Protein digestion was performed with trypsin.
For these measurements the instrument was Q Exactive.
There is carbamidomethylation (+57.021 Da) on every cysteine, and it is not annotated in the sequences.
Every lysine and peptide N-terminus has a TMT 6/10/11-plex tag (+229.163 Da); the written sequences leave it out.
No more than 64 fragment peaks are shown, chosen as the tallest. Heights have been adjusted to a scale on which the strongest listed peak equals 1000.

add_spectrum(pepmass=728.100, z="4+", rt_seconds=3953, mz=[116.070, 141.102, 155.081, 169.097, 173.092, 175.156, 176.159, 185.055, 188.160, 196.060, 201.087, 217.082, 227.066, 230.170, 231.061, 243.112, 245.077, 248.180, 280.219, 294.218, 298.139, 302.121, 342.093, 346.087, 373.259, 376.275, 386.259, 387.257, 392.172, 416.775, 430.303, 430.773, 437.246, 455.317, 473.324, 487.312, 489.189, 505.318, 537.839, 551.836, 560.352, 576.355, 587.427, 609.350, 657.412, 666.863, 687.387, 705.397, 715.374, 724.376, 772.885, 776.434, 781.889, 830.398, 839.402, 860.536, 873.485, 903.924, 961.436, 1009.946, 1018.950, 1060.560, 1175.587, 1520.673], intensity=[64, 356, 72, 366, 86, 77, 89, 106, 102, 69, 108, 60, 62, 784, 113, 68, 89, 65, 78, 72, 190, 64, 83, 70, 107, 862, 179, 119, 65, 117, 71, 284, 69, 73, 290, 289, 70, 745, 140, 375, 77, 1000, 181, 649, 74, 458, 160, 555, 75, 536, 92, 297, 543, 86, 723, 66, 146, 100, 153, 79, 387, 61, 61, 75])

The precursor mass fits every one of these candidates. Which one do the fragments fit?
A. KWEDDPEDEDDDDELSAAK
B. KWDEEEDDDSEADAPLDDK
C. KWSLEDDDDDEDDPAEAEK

KWSLEDDDDDEDDPAEAEK, choice C.

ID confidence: 99%
Fragment annotation:
m/z 141.10: internal-PA-CO
m/z 169.10: internal-PA
m/z 173.09: internal-AE-CO
m/z 201.09: internal-AE
m/z 217.08: internal-ED-CO
m/z 227.07: internal-ED-H2O
m/z 230.17: intact tag
m/z 231.06: internal-DD
m/z 245.08: internal-ED
m/z 294.22: b1²⁺
m/z 298.14: internal-PAE
m/z 346.09: internal-DDD
m/z 376.28: y1
m/z 387.26: b2²⁺
m/z 430.77: b3²⁺
m/z 437.25: y6²⁺
m/z 487.31: b4²⁺
m/z 505.32: y2
m/z 551.84: b5²⁺
m/z 576.36: y3
m/z 587.43: b1
m/z 609.35: b6²⁺
m/z 666.86: b7²⁺
m/z 687.39: y4-H2O
m/z 705.40: y4
m/z 715.37: b8-H2O²⁺
m/z 724.38: b8²⁺
m/z 772.89: b9-H2O²⁺
m/z 776.43: y5
m/z 781.89: b9²⁺
m/z 830.40: b10-H2O²⁺
m/z 839.40: b10²⁺
m/z 860.54: b3
m/z 873.49: y6
m/z 903.92: b11²⁺
m/z 961.44: b12²⁺
m/z 1009.95: b13-H2O²⁺
m/z 1018.95: b13²⁺